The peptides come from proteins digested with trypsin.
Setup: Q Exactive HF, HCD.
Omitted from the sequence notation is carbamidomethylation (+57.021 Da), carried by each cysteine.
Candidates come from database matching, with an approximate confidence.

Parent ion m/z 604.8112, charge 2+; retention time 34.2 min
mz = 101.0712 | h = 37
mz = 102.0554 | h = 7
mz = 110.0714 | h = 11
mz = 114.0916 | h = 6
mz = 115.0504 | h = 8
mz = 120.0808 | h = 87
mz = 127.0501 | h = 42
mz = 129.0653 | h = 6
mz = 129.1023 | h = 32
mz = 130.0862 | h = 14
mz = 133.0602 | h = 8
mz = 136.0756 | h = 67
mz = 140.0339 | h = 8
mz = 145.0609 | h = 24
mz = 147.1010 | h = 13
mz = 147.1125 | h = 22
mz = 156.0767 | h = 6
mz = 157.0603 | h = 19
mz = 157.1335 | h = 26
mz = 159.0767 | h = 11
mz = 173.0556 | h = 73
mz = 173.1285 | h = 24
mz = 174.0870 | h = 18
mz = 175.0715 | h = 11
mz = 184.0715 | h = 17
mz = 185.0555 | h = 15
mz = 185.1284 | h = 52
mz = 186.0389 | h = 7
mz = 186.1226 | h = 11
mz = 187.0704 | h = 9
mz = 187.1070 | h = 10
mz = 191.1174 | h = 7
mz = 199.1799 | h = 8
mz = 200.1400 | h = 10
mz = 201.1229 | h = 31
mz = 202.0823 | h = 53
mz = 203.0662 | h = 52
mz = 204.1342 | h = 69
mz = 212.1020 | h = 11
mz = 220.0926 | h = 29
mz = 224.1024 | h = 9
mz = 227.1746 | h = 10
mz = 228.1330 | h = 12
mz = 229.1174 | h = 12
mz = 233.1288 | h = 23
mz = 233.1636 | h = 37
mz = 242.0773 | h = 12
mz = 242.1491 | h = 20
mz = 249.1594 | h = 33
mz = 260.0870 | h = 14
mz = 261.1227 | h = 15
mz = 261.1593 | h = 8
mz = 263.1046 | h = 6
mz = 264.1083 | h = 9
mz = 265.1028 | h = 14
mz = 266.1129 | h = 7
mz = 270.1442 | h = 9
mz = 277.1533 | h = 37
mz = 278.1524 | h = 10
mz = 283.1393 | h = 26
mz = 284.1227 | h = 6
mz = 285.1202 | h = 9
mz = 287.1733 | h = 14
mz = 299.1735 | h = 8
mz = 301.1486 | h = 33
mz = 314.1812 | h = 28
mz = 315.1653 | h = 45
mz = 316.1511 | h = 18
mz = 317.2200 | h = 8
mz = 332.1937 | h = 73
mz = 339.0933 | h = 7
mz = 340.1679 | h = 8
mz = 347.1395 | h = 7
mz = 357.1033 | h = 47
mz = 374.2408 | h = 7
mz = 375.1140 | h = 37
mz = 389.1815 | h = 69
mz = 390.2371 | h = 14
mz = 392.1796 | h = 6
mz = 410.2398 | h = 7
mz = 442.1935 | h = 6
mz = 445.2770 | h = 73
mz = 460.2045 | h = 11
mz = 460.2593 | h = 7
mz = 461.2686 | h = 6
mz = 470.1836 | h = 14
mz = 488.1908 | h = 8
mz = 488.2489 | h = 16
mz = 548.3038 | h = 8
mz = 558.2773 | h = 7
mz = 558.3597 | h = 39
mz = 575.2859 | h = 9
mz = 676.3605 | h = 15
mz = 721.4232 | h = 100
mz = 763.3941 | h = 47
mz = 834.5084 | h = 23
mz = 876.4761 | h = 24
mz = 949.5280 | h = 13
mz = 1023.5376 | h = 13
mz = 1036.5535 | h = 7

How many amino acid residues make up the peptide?
Number of residues: 11.

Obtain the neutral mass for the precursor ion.
1207.608 Da, from (m/z − 1.00728) × 2.

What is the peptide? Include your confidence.
* GDSDIYILQGK, 0.99

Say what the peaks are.
immonium Q = 101.0712, y1-H2O = 129.1023, y1-NH3 = 130.0862, immonium Y = 136.0756, a2 = 145.0609, y1 = 147.1125, b2 = 173.0556, y2-H2O = 186.1226, y2-NH3 = 187.1070, y2 = 204.1342, b3-H2O = 242.0773, b3 = 260.0870, int LQG = 299.1735, y3-H2O = 314.1812, y3-NH3 = 315.1653, int SDI = 316.1511, y3 = 332.1937, b4-H2O = 357.1033, b4 = 375.1140, int IYI = 390.2371, int DIY = 392.1796, y4 = 445.2770, b5-H2O = 470.1836, y5 = 558.3597, y6 = 721.4232, y7 = 834.5084, y8 = 949.5280

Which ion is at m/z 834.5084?
For m/z 834.5084, the assignment is y7: the last 7 residues (IYILQGK), charge 1+.